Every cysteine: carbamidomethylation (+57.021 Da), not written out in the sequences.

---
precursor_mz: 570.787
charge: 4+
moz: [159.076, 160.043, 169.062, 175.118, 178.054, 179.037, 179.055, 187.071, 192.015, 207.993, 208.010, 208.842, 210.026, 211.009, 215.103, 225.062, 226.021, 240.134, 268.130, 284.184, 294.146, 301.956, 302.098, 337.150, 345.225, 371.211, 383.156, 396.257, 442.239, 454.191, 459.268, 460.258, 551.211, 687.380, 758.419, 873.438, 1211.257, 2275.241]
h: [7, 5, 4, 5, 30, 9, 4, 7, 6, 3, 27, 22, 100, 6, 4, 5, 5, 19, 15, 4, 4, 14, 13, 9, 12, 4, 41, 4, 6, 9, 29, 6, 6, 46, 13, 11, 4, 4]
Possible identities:
  YENELCLRQSVEADINGLR with an M+1 precursor - 0.90
Mods: only the fixed ones
Calculated mass: 2278.1012 Da
Explained intensity: 21%
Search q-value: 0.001
Stretches of unproven order: Y1-E12, D14-I15, G17-L18
Ions assigned: 175.118 y1; 345.225 y3; 459.268 y4; 687.380 y6; 758.419 y7; 442.239 y4-NH3

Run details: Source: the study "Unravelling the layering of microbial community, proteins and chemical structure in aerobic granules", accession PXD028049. The study asks which microbes and proteins occupy successive layers of aerobic granular sludge granules. Granules were gradually disintegrated with a cation exchange resin under defined shear, and the biomass released at successive steps was collected for sequencing and metaproteomics. Sample conditions: organism: microbial community (aerobic granular sludge); extract: cation exchange resin layer extraction, protein. Protease used: trypsin. MS used: Q Exactive HF.